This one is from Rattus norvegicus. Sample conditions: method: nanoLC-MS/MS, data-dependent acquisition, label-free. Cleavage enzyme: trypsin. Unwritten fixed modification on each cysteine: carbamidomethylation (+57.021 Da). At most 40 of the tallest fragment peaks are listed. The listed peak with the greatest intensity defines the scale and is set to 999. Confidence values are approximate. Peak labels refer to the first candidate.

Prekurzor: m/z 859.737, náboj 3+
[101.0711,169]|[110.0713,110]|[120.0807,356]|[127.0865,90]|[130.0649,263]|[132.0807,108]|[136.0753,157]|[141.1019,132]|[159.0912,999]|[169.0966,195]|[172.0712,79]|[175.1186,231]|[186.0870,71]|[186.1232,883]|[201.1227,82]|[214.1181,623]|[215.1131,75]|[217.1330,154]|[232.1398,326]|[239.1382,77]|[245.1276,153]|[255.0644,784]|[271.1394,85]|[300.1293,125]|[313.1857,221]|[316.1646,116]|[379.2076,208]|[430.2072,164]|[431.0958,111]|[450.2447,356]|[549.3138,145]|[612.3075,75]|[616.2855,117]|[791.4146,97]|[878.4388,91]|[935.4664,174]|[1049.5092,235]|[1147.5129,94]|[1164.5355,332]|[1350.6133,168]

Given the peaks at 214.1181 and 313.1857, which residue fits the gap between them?
The match is valine (V): gap 99.0676, residue mass 99.0684.

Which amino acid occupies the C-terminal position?
Residue: arginine (R).

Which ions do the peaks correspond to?
175.1186 y1, 232.1398 y2, 379.2076 y3, 450.2447 y4, 549.3138 y5, 791.4146 y7, 878.4388 y8, 935.4664 y9, 1049.5092 y10, 1164.5355 y11, 1350.6133 y12, 214.1181 b2, 313.1857 b3, 612.3075 b6, 215.1131 y2-NH3, 1147.5129 y11-NH3, 186.1232 a2, 172.0712 NG internal, 186.0870 GQ internal, 217.1330 PF-CO internal, 245.1276 PF internal, 271.1394 VNG internal, 300.1293 NGQ internal, 316.1646 PFA internal, 430.2072 GQPF internal, 616.2855 PFANW internal, 101.0711 immonium Q, 120.0807 immonium F, 159.0912 immonium W

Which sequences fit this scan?
NVVNGQPFANWWDNGSNQVAFGR 99%

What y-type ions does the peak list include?
y1, y2, y3, y4, y5, y7, y8, y9, y10, y11 and y12.

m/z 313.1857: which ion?
m/z 313.1857 is assigned as b3, that is, the first 3 residues (NVV), charge 1+.

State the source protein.
Alpha-amylase (Amy1, A0A8I5ZY75), residues 437 to 459; number of other genes with the same peptide: 1.